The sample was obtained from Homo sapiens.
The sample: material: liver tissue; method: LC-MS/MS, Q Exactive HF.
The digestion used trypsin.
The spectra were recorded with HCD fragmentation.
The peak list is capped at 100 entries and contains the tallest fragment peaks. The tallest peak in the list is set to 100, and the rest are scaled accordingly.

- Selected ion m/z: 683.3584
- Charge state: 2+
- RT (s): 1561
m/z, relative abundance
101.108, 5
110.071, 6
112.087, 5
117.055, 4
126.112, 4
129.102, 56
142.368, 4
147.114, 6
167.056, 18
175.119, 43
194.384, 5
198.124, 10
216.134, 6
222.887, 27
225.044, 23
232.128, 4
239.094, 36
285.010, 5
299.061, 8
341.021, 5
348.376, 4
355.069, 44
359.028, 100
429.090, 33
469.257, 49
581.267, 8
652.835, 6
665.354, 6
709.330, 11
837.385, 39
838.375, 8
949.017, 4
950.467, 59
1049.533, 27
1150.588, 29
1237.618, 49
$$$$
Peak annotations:
m/z 950.467: y7
m/z 1237.618: y10
m/z 175.119: y1
m/z 837.385: y6
m/z 1150.588: y9
m/z 1049.533: y8
m/z 709.330: y5
m/z 198.124: b2-H2O
m/z 581.267: y4
m/z 216.134: b2
m/z 101.108: a1
m/z 112.087: Imm-R-NH3
Candidates, best first: {"KSTVLQQQYN[Deamidated]R": 0.80, "KSTVLQQQ[Deamidated]YNR": 0.15}
Positional isomers that this scan does not fully resolve.
Source protein: Talin-1 (TLN1, Q9Y490); Species: Homo sapiens; Neutral mass: 1364.702 Da